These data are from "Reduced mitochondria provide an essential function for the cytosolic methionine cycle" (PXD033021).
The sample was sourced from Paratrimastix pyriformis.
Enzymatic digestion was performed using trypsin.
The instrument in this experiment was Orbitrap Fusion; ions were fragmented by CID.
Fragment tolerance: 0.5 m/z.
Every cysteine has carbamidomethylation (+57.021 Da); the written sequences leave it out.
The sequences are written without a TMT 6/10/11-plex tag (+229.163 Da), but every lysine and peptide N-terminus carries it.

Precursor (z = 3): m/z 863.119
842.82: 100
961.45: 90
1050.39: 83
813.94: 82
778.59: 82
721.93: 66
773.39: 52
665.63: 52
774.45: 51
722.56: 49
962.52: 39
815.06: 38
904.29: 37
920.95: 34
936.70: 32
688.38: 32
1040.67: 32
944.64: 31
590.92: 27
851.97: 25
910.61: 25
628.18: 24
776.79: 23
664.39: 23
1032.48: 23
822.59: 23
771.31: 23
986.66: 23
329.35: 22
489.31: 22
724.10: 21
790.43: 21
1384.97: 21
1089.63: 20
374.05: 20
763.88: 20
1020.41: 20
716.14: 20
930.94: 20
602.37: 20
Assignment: VIGEPDTVTGMLLAGMGNLDAQR (prob. 99%)
Modified residues: only the fixed ones; Formula: C107[13C]4H188N29[15N]O36S2; Calculated mass: 2586.3348 Da; Matched intensity: 58%; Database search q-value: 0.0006; Protein match: V-type proton ATPase subunit F (PAPYR_10878, A0ABQ8UA00); Residues: 15-37; Precursor neutral mass: 2586.335 Da; Peptide ends: one end was not made by the enzyme
Annotation: 489.31 (y4+) | 602.37 (y5+ +L) | 773.39 (y7+ +GN) | 904.29 (y8+ +M) | 961.45 (y9+ +G) | 1032.48 (y10+ +A) | 724.10 (y14++) | 329.35 (b1+ +V) | 1040.67 (b8+) | 665.63 (b11++ +TGM) | 721.93 (b12++ +L) | 778.59 (b13++ +L) | 813.94 (b14++ +A) | 842.82 (b15++ +G) | 936.70 (b17++ +MG) | 1050.39 (b19++ +NL) | 962.52 (y9+ isotope)